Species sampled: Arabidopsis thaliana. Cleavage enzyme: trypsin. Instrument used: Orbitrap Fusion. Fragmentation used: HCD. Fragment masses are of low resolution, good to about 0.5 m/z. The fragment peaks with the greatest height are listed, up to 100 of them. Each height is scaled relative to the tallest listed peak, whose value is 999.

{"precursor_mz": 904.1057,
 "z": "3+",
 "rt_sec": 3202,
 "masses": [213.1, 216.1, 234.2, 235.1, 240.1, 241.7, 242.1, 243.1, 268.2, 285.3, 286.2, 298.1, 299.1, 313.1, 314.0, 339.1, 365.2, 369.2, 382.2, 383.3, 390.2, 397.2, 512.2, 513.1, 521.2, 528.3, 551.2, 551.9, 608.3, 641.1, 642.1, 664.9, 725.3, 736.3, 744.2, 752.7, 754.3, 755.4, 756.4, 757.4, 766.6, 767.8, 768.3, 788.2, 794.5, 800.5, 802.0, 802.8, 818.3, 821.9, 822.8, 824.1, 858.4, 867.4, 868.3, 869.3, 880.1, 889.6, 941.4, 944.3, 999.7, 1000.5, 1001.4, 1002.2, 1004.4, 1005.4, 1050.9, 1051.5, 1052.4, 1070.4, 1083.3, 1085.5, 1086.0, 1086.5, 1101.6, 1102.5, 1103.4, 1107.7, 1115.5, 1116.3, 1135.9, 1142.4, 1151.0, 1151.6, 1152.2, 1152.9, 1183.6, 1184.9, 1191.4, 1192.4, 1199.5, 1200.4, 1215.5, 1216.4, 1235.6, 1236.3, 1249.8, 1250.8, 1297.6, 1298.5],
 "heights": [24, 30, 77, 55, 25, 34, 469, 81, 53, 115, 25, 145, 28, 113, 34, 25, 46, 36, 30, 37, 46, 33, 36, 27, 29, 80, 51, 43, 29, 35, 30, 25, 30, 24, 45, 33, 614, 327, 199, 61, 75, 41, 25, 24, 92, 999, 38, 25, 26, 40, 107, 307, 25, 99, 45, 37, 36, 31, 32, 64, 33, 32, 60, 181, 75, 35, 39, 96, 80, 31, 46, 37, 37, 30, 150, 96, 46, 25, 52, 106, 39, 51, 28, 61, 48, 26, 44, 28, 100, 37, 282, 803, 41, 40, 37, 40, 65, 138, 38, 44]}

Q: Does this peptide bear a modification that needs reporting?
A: Modifications to report: none.

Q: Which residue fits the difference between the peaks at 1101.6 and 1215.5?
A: The gap is 113.9, which matches asparagine (N), residue mass 114.0.

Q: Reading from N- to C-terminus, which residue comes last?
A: Lysine, i.e. K.

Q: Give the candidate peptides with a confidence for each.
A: AGLAPAEVDEDGKEINPHIPEYMSK
Estimated probability: 99%

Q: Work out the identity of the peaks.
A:
ion	m/z
y2	234.2
b3	242.1
a4	285.3
b4	313.1
y3	365.2
y4	528.3
y6	754.3
y6 13C	755.4
y21+++	800.5
y14++	821.9
y22+++	824.1
y7	867.4
y7 13C	868.3
y17++	1001.4
y8	1004.4
y8 13C	1005.4
y18++	1050.9
y9	1101.6
y9 13C	1102.5
y19++	1115.5
y20++	1151.0
y21++	1199.5
y10	1215.5

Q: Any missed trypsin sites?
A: 1, on the C-terminal side of K13.